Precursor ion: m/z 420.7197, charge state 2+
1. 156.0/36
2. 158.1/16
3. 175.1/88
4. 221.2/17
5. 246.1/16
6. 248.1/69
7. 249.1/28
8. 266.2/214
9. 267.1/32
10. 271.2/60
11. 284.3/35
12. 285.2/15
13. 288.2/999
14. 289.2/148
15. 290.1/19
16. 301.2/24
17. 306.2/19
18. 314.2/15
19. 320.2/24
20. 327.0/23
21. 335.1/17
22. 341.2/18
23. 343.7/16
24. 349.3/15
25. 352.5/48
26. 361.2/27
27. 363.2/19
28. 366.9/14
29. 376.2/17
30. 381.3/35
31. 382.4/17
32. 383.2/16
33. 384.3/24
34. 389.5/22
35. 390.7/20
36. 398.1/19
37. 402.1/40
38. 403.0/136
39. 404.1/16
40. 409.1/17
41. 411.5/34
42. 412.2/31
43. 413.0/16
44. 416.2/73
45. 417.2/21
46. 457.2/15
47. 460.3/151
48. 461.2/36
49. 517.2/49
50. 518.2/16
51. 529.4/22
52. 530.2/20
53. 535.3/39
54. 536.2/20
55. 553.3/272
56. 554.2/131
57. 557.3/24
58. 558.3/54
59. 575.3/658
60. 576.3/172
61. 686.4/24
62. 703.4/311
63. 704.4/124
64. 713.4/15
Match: HKN(deam)GDIR [0.98]
PTMs: deamidation on N3; Monoisotopic mass: 839.4250 Da; Precursor error: -0.1 ppm; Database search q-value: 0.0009; Precursor neutral mass: 839.425 Da
Fragment assignments:
1. 156.0/36 = ?
2. 158.1/16 = ?
3. 175.1/88 = y1
4. 221.2/17 = ?
5. 246.1/16 = ?
6. 248.1/69 = b2-H2O
7. 249.1/28 = ?
8. 266.2/214 = b2
9. 267.1/32 = ?
10. 271.2/60 = y2-NH3
11. 284.3/35 = ?
12. 285.2/15 = ?
13. 288.2/999 = y2
14. 289.2/148 = ?
15. 290.1/19 = ?
16. 301.2/24 = ?
17. 306.2/19 = ?
18. 314.2/15 = ?
19. 320.2/24 = ?
20. 327.0/23 = ?
21. 335.1/17 = ?
22. 341.2/18 = ?
23. 343.7/16 = ?
24. 349.3/15 = ?
25. 352.5/48 = ?
26. 361.2/27 = ?
27. 363.2/19 = ?
28. 366.9/14 = ?
29. 376.2/17 = ?
30. 381.3/35 = b3
31. 382.4/17 = ?
32. 383.2/16 = ?
33. 384.3/24 = ?
34. 389.5/22 = ?
35. 390.7/20 = ?
36. 398.1/19 = ?
37. 402.1/40 = ?
38. 403.0/136 = ?
39. 404.1/16 = ?
40. 409.1/17 = ?
41. 411.5/34 = ?
42. 412.2/31 = ?
43. 413.0/16 = ?
44. 416.2/73 = ?
45. 417.2/21 = ?
46. 457.2/15 = ?
47. 460.3/151 = y4
48. 461.2/36 = y4 isotope
49. 517.2/49 = ?
50. 518.2/16 = ?
51. 529.4/22 = ?
52. 530.2/20 = ?
53. 535.3/39 = b5-H2O
54. 536.2/20 = ?
55. 553.3/272 = b5
56. 554.2/131 = b5 isotope
57. 557.3/24 = y5-H2O
58. 558.3/54 = y5-NH3
59. 575.3/658 = y5
60. 576.3/172 = y5 isotope
61. 686.4/24 = y6-NH3
62. 703.4/311 = y6
63. 704.4/124 = y6 isotope
64. 713.4/15 = ?

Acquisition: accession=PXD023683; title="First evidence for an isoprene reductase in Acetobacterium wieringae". Experimental condition: organism: enrichment culture (Acetobacterium wieringae and Comamonas sp.); material: cells; medium: H2/bicarbonate minimal medium; treatment: isoprene; time: 10 days. The proteins had been digested by trypsin. MS2 spectra: HCD, acquired on Orbitrap Fusion Lumos. Fragments were measured at unit resolution, so match them within 0.5 m/z.